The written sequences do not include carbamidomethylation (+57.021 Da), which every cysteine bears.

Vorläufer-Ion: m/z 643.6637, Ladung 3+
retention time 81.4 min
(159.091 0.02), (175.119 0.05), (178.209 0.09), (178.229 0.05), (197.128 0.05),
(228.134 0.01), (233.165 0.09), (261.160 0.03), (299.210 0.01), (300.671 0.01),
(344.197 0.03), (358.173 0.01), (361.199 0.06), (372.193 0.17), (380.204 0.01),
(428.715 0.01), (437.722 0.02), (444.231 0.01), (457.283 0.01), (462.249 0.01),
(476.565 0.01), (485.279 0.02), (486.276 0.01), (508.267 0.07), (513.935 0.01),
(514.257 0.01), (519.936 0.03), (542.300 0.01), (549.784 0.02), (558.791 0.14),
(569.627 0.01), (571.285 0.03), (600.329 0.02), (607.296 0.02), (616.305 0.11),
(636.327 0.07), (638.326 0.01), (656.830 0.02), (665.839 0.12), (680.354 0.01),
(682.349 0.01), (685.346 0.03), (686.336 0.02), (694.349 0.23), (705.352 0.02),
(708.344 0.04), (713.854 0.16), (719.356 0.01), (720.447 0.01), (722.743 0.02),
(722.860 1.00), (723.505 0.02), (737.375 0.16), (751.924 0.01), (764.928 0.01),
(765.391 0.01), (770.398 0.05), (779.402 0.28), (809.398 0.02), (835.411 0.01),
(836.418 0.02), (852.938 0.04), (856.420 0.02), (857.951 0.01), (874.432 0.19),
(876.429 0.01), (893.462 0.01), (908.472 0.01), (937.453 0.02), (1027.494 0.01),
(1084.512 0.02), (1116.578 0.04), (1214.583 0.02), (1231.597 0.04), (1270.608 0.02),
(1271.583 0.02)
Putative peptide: (-17.03)-QIFLGGVDK(+114.04)HTQFWR
Estimated probability: 0.99
Monoisotopic mass: 1927.9693 Da | Precursor mass error: -0.0 ppm | Explained intensity: 84% | Bond coverage: 13 of 14 | Protein match: ADP/ATP translocase 3 (SLC25A6, P12236) | Protein positions: 97-111 | Protein's organism: Homo sapiens | Precursor neutral mass: 1927.969 Da
Fragment ions: 159.091 [imm. W]; 175.119 [y1]; 197.128 [a2]; 228.134 [internal-LGG]; 233.165 [internal-IF-CO]; 261.160 [internal-IF]; 344.197 [a3]; 358.173 [internal-DK(+114.04)]; 361.199 [y2]; 372.193 [b3]; 380.204 [internal-K(+114.04)H]; 428.715 [y6-H2O++]; 437.722 [y6++]; 457.283 [a4]; 485.279 [b4]; 508.267 [y3]; 519.936 [y12+++]; 542.300 [b5]; 549.784 [y7-H2O++]; 558.791 [y7++]; 607.296 [y8-H2O++]; 616.305 [y8++]; 636.327 [y4]; 638.326 [b11-H2O++]; 656.830 [y9-H2O++]; 665.839 [y9++]; 685.346 [y10-H2O++]; 694.349 [y10++]; 713.854 [y11-H2O++]; 722.860 [y11++]; 737.375 [y5]; 770.398 [y12-H2O++]; 779.402 [y12++]; 852.938 [y13++]; 856.420 [y6-H2O]; 874.432 [y6]; 1116.578 [y7]; 1214.583 [y8-NH3]; 1231.597 [y8]

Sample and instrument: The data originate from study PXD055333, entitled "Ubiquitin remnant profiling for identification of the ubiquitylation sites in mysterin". Organism(s): Homo sapiens. Recorded for this sample: strain: HEK293T; material: cells; genotype: mysterin RING finger mutant (H4014N) overexpression; extract: K-ε-GG ubiquitin remnant peptide enrichment. Digestion enzyme: trypsin. The spectra come from Orbitrap Fusion Lumos, and fragmentation was by HCD.